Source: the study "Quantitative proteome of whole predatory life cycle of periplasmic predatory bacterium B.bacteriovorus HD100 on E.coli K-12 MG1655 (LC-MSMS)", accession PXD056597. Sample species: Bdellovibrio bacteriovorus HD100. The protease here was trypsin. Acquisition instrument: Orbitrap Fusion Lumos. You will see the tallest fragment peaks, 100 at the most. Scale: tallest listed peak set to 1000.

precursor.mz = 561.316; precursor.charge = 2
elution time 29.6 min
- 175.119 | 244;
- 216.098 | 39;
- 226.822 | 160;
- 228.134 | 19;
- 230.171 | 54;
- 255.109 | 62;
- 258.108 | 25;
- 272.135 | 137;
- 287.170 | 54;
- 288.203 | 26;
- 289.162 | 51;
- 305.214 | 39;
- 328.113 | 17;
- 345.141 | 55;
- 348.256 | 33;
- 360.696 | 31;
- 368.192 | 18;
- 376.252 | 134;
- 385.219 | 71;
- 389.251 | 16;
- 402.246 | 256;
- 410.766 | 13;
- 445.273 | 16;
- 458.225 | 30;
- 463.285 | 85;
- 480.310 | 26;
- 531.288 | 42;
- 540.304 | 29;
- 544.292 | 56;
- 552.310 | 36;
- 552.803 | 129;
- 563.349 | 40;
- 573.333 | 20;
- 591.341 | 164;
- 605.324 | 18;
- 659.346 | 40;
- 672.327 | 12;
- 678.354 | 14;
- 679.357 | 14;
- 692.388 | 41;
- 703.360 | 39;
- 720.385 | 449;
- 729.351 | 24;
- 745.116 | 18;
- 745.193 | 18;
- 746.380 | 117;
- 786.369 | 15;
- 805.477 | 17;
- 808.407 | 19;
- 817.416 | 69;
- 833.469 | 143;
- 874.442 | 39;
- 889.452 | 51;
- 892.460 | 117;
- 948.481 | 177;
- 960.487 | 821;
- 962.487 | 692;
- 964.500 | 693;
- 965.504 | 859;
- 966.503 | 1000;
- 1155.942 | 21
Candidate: [TMTpro]-ASQELNR
Posterior probability: 99%
Chemical formula: C40[13C]7H81N13[15N]2O16
Theoretical neutral mass: 1120.6161 Da
Backbone bonds with an ion: 6 of 6
Protein match: Outer membrane efflux protein (tolC, Q6MP65)
Position in protein: 427-433
Taxon: Bdellovibrio bacteriovorus
Marked peaks: b4 = 720.385, y3 = 402.246, y1 = 175.119, b3 = 591.341, b5 = 833.469, y2-17 = 272.135, b1 = 376.252, precursor-17(2+) = 552.803, y6 = 746.380, b2 = 463.285, y3-17 = 385.219, internal-SQE = 345.141, y2 = 289.162, y4 = 531.288, a4 = 692.388, a3 = 563.349, y5 = 659.346, intact tag = 305.214, b4-17 = 703.360, precursor-18(2+) = 552.310, a1 = 348.256, internal-SQEL = 458.225, y6-17 = 729.351, b3-18 = 573.333, a5 = 805.477, b2-18 = 445.273